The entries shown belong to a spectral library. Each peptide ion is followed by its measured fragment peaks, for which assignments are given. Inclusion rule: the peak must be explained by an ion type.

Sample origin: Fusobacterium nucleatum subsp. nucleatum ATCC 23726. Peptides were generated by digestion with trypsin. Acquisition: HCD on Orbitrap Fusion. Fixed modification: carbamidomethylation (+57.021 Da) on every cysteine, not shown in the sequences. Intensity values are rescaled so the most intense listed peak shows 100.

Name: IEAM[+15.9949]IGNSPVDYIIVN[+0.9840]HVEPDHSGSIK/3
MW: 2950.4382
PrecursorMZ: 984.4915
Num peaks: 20
215.139 45 a2
243.136 78 b2
285.156 23 int. IGN
314.171 75 b3
330.112 30 int. EAM[+15.9949]-H2O
348.126 33 int. EAM[+15.9949]
461.208 100 b4
475.217 32 int. PVDY
491.273 28 y5
628.343 56 y6
822.412 29 y8-H2O
840.422 98 y8
942.450 29 b17 2+
969.461 46 y9
1060.519 65 y19 2+
1068.535 37 y10
1189.577 43 y22 2+
1205.596 41 y11
1320.628 51 y12
1419.711 30 y13
Probability correct: 0.90
Alternatives: IEAM[+15.9949]IGN[+0.9840]SPVDYIIVNHVEPDHSGSIK (0.05)

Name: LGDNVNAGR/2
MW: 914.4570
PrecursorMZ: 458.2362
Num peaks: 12
143.118 18 a2
171.114 21 b2
175.120 34 y1
258.148 24 a3
303.179 28 y3
383.161 14 b4-NH3
400.199 28 y4-NH3
417.222 88 y4
516.291 25 y5
745.360 32 y7
785.353 20 y8-NH3
802.386 100 y8
Probability correct: 0.99